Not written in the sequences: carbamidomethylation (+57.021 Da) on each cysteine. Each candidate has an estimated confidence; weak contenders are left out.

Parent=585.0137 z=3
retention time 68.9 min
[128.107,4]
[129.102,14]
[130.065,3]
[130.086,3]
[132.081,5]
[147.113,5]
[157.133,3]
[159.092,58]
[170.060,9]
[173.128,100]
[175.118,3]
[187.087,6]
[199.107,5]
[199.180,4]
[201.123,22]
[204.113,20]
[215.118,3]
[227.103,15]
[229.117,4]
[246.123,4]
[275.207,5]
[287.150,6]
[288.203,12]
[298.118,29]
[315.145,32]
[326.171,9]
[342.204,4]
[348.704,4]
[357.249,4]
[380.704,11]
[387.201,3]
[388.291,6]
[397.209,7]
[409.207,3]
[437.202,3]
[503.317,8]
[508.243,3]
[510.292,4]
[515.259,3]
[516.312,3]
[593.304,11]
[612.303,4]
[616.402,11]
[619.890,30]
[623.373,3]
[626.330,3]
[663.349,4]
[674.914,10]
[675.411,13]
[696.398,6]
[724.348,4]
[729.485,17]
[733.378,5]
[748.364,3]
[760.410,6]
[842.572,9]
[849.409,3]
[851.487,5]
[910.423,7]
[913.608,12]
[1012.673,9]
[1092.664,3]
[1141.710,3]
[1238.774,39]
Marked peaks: 147.11 y1 +K | 275.21 y2 +K | 388.29 y3 +L | 503.32 y4 +D | 616.40 y5 +L | 729.49 y6 +L | 842.57 y7 +I | 913.61 y8 +A | 1012.67 y9 +V | 1141.71 y10 +E | 1238.77 y11 +P | 619.89 y11(2+) | 201.12 b2 +TV | 387.20 b3 +W | 515.26 b4 +Q | 129.10 y1-H2O | 130.09 y1-NH3 | 674.91 y12-H2O(2+) | 675.41 y12-NH3(2+) | 173.13 a2 | 199.11 int PE-CO | 227.10 int PE | 229.12 int EV | 287.15 int WQ-CO | 315.15 int WQ | 326.17 int PEV | 342.20 int LLD | 397.21 int PEVA | 510.29 int PEVAI | 623.37 int PEVAIL | 159.09 imm W
Candidate peptides:
1. TVWQPEVAILLDLKK | 99%
Monoisotopic mass: 1752.0186 Da
Mass error: +0.4 ppm
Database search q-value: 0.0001
Protein match: Methionine--tRNA ligase, cytoplasmic (PSYICH_LOCUS14712, A0A9P0D586)
Protein positions: 857-871
Protein's organism: Psylliodes chrysocephalus

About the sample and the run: Derived from Psylliodes chrysocephalus. Experimental condition: material: whole body, adult females (pool of 4). Protein digestion was performed with trypsin. The fragmentation method was HCD, and the measurements were made on Q Exactive.